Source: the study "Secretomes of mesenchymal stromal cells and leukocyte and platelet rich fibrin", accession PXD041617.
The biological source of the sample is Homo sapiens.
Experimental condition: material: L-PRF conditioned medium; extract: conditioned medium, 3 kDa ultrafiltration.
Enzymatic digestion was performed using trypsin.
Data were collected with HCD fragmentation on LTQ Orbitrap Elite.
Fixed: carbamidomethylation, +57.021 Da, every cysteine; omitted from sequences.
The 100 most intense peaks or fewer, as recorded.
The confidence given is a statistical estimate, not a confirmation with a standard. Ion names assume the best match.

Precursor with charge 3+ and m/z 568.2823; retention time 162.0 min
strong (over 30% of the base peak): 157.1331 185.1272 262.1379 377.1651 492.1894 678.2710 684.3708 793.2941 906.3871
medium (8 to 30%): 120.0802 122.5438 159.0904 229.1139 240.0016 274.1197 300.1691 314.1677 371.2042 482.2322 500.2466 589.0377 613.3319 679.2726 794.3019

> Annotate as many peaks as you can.
y2 +DK (262.1379), y3 +D (377.1651), y4 +D (492.1894), y5 +W (678.2710), y6 +D (793.2941), y7 +I (906.3871), b2 +AL (185.1272), b3 +E (314.1677), b4 +W (500.2466), b5 +L (613.3319), b6 +A (684.3708), b4-H2O (482.2322), a2 (157.1331), int(WL) (300.1691), int(WLA) (371.2042), immonium W (159.0904), y5 iso1 (679.2726), y6 iso1 (794.3019)

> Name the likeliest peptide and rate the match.
ALEWLALIDWDDDK [secure, 99%]

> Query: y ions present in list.
y2, y3, y4, y5, y6 and y7.

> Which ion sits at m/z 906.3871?
At m/z 906.3871: y7, corresponding to the last 7 residues (IDWDDDK), charge 1+.

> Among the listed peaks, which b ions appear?
b2, b3, b4, b5 and b6.